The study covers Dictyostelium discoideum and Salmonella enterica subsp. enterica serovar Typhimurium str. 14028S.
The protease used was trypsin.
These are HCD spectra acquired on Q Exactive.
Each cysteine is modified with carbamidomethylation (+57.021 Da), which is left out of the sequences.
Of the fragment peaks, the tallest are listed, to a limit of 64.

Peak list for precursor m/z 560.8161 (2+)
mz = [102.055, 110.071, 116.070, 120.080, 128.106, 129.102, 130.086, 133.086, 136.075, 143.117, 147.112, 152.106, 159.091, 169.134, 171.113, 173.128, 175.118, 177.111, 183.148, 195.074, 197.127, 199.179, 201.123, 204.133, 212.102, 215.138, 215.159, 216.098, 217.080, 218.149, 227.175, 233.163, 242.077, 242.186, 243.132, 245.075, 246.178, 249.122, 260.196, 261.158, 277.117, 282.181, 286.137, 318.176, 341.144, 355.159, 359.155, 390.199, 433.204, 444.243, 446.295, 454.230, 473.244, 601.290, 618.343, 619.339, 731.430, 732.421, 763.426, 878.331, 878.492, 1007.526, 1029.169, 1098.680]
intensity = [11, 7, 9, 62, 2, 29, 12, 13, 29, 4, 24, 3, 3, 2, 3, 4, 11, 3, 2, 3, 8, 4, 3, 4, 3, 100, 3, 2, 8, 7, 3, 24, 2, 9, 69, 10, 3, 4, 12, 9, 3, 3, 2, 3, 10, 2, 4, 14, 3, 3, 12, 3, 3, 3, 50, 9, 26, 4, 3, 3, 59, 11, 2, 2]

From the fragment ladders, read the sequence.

Given a precursor m/z of 560.8161 and a charge of 2+, the neutral mass equals 1119.618 Da.

y ions read from the C-terminal end; the starting point is water plus a proton (19.018):
y1 147.112: +128.094 = K
y2 260.196: +113.084 = L/I
y? 446.295: +186.099 = a gap that fits W, or S + V (order open)
y? 618.343: +172.048 = a gap that fits D + G (order open)
y? 731.430: +113.087 = L/I
y? 878.492: +147.062 = F
y? 1007.526: +129.034 = E
Subtracting the last y ion from MH+: 113.10 = L/I

b ions: N-terminus first, starting mass one proton (1.007):
b2 243.132: +242.125 = a gap that fits E + L/I, or K + N (order open)
b3 390.199: +147.067 = F

The steps fix LEFL{172.048}{186.099}LK, where a mass stands for residues that they leave open. Read L as L or I.

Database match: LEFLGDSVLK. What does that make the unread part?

172.048: GD, 172.048 by calculation
186.099: SV, 186.100 by calculation
The whole peptide comes to 1119.618 Da, against 1119.618 measured.

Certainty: 99%
Annotated peaks:
y1 147.112
y2 260.196
y4 446.295
y6 618.343
y7 731.430
y8 878.492
y9 1007.526
b2 243.132
b3 390.199
y1-H2O 129.102
y1-NH3 130.086
y2-H2O 242.186
a2 215.138
internal-LG-CO 143.117
internal-LG 171.113
internal-FL-CO 233.163
internal-EF-CO 249.122
internal-FL 261.158
internal-EF 277.117
internal-LGD 286.137
internal-GDSV 359.155
internal-FLGD 433.204
Imm-E 102.055
Imm-F 120.080